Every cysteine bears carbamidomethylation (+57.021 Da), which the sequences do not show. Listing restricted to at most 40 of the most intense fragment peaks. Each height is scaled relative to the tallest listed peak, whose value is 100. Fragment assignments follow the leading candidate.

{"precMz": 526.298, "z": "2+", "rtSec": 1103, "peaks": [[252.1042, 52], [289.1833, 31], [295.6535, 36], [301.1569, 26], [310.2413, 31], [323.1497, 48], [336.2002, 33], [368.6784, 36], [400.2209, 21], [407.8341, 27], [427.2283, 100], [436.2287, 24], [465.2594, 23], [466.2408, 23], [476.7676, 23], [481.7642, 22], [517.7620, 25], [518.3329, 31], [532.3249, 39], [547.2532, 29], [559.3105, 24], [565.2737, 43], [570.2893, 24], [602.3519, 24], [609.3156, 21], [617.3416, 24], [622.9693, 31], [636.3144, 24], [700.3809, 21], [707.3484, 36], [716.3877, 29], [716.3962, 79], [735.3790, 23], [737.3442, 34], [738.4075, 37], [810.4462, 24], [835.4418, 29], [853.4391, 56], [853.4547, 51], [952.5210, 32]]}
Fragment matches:
mz,ion
289.1833,y3
602.3519,y6
716.3962,y7
853.4547,y8
427.2283,y8(2+)
952.5210,y9
476.7676,y9(2+)
336.2002,b3
400.2209,y4-H2O
835.4418,y8-H2O
617.3416,b6-NH3
436.2287,int HNAL
Proposed sequence: VVHNALEAAK - 99%
Elemental formula: C46H78N14O14; Intensity explained: 35%; Cleavages seen: 5 of 9; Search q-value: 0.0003; Protein: Ornithine carbamoyltransferase (NEF87_004675, A0ABY6HXZ8); Precursor neutral mass: 1050.581 Da

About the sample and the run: Source organism: Candidatus Lokiarchaeum ossiferum. Sample details: material: formaldehyde-crosslinked cell lysate; treatment: anti-Lokiactin antibody pull-down; extract: immunoprecipitation, on-bead digest. Proteins were subjected to digestion with trypsin. Recorded on timsTOF HT.